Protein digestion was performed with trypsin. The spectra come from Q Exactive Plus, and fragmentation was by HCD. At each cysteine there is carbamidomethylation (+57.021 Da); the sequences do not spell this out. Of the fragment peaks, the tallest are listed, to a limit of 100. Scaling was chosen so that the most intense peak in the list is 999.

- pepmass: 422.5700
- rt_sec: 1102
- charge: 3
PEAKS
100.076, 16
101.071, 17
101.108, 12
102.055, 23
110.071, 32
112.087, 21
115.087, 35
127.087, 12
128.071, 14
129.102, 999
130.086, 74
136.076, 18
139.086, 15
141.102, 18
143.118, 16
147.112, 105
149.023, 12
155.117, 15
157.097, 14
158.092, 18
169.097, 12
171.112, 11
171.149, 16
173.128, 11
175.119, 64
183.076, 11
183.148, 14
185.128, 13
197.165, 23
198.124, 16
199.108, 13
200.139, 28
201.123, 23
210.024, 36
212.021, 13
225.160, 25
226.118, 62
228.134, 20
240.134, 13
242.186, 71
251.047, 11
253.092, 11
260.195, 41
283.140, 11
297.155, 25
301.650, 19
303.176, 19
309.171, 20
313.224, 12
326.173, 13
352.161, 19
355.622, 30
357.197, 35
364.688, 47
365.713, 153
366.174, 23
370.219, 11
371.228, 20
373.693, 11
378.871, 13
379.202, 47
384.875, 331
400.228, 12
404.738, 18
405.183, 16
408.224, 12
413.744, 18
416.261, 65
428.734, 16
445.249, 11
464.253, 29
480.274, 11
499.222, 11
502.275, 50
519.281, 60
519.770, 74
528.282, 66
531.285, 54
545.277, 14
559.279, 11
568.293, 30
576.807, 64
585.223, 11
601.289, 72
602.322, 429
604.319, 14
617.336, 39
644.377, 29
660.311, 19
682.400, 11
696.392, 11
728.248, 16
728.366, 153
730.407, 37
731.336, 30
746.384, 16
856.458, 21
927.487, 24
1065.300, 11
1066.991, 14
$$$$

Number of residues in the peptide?
12 amino acid residues.

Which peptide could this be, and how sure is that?
IPQAKPEGAQAR
Reliability: 99%
Runners-up: -

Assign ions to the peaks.
* 101.071 = imm Q
* 101.108 = imm K
* 102.055 = imm E
* 112.087 = imm R-NH3
* 158.092 = y1-NH3
* 175.119 = y1
* 183.148 = a2
* 364.688 = y7++
* 384.875 = y11+++
* 428.734 = y8++
* 445.249 = y4
* 464.253 = y9++
* 502.275 = y5
* 519.281 = y10-H2O++
* 519.770 = y10-NH3++
* 528.282 = y10++
* 568.293 = y11-NH3++
* 576.807 = y11++
* 728.366 = y7
* 856.458 = y8
* 927.487 = y9